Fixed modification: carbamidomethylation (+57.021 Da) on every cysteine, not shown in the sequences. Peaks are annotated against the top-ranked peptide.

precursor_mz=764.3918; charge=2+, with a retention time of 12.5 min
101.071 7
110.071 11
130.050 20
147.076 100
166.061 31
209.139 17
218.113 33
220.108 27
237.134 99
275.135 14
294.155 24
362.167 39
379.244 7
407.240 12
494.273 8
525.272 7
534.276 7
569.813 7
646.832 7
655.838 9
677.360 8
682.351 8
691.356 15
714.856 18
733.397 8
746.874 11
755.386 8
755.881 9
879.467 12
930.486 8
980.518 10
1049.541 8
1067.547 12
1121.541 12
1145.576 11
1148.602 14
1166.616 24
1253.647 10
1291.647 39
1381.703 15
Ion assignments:
y1	147.076
y2	218.113
y3	275.135
y4	362.167
y11	1121.541
y13	1291.647
y14++	714.856
b2	237.134
b3	294.155
b4	407.240
b5	494.273
b8	879.467
b9	980.518
b10	1067.547
b10++	534.276
b11	1166.616
b12	1253.647
b13++	655.838
b14	1381.703
b14++	691.356
y1-NH3	130.050
b7-H2O	733.397
b10-H2O	1049.541
b10-H2O++	525.272
b11-H2O	1148.602
b13-H2O++	646.832
b14-H2O++	682.351
a2	209.139
a4	379.244
prec-H2O++	755.386
prec-NH3++	755.881
Imm-Q	101.071
Imm-H	110.071
Leading candidate: VHGLSKEQTSVSGAQ 99%
Mods: none; Monoisotopic mass: 1526.7689 Da; Precursor error: +0.1 ppm; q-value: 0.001; From protein: Semenogelin-1 (SEMG1, P04279); Protein positions: 168-182; Species: Homo sapiens; Observed mass: 1526.769 Da; Residues whose order the peaks leave open: K6-Q8

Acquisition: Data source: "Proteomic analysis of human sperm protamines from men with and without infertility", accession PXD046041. Sampled organism(s): Homo sapiens. Conditions of this sample: material: sperm; extract: acid-extracted protamines, gel bands of protamine 1 and 2. The proteins underwent chymotrypsin digestion. The peptides were measured on Orbitrap Fusion Lumos.